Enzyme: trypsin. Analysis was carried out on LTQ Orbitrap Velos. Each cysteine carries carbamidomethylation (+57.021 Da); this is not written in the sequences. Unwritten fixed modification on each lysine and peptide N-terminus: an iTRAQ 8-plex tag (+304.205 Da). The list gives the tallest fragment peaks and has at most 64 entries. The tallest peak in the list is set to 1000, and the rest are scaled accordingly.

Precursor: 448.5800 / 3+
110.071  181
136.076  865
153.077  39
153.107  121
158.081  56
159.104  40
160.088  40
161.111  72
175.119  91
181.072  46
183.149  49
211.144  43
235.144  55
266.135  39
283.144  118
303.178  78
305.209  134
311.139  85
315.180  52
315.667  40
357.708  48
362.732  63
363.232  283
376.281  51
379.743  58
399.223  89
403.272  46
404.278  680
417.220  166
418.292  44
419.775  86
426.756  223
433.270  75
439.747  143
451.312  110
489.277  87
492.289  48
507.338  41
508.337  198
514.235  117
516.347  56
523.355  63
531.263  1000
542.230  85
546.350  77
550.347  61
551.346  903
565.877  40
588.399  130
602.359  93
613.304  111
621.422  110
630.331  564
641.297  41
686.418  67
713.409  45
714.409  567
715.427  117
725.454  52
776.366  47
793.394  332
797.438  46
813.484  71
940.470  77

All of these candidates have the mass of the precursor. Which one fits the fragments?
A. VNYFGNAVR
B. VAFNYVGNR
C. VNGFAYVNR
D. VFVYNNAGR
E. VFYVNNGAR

Answer: E, VFYVNNGAR. Matched b and y ions by option: 3 for A, 3 for B, 3 for C, 10 for D and 13 for E.

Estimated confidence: high
Fragment annotation: 531.26 is y5; 551.35 is b2; 136.08 is imm Y; 404.28 is b1; 714.41 is b3; 630.33 is y6; 793.39 is y7; 417.22 is y4; 283.14 is internal-FY-CO; 514.24 is y5-NH3; 613.30 is y6-NH3; 175.12 is y1; 311.14 is internal-FY; 303.18 is y3; 940.47 is y8; 813.48 is b4; 686.42 is a3; 523.36 is a2; 376.28 is a1; 776.37 is y7-NH3; 315.67 is y6++; 266.14 is y5++